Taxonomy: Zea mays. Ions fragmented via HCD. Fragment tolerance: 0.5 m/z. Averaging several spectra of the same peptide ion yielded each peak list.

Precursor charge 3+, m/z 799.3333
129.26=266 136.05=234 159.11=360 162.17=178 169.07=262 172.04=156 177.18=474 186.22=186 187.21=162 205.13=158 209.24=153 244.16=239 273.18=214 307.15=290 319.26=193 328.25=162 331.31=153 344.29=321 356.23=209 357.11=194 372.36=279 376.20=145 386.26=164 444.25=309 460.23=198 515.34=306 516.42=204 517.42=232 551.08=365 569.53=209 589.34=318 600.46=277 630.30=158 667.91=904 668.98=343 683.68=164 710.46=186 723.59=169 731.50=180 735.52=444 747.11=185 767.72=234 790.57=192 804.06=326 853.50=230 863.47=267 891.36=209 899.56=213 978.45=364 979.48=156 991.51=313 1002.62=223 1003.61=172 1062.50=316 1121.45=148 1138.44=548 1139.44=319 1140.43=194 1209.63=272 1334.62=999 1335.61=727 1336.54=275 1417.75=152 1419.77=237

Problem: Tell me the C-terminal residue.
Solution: The residue is lysine (K).

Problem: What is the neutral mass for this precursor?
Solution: Computed: 2394.978 Da. Method: (m/z − 1.00728) × 3.

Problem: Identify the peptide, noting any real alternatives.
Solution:
1. GFNGWEVSGQPVC(cam)SC(cam)TDAHC(cam)K (confidence 0.99)

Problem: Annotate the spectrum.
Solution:
307.15 → y2
444.25 → y3
515.34 → y4
630.30 → y5
891.36 → y7
978.45 → y8
1138.44 → y9
1334.62 → y11
667.91 → y11++
804.06 → y14++
853.50 → y15++
205.13 → b2
319.26 → b3
376.20 → b4
1062.50 → b10
1121.45 → y9-NH3
177.18 → a2
731.50 → y6 or y19+++
159.11 → imm. W
979.48 → y8 iso1
1139.44 → y9 iso1
1335.61 → y11 iso1